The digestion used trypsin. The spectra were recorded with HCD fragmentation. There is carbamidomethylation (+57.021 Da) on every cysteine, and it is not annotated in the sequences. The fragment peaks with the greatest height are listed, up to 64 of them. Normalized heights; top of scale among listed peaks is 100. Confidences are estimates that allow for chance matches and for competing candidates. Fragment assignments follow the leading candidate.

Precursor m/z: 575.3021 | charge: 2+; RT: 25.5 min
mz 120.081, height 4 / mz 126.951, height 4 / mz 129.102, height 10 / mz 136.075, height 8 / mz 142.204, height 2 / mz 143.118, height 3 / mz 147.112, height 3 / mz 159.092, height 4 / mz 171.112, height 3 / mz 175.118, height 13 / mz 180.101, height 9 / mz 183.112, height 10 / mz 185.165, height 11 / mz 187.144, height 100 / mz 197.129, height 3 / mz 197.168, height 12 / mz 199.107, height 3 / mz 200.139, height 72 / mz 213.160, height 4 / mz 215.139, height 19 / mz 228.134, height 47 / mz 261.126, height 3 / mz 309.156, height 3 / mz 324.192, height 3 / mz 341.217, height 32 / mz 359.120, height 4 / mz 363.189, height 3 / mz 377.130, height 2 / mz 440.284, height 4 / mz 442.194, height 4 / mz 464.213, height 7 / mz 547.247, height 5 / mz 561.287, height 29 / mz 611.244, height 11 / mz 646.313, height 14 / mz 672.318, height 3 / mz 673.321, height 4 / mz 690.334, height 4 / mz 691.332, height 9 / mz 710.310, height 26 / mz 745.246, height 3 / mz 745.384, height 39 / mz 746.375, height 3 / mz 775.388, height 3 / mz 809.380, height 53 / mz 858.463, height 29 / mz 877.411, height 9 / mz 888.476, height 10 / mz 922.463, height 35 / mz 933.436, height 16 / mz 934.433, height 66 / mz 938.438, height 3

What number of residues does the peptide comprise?
Residue count: 10.

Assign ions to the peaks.
175.118 is y1; 464.213 is y4; 611.244 is y5; 710.310 is y6; 809.380 is y7; 922.463 is y8; 228.134 is b2; 341.217 is b3; 440.284 is b4; 547.247 is y5-CH4SO; 646.313 is y6-CH4SO; 745.384 is y7-CH4SO; 858.463 is y8-CH4SO; 324.192 is b3-NH3; 200.139 is a2

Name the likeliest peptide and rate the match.
NLIVVM[Oxidation]SSDR 0.99

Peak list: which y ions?
y1, y4, y5, y6, y7 and y8.

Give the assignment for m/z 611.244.
The peak at m/z 611.244 belongs to y5, i.e. the last 5 residues (MSSDR), charge 1+.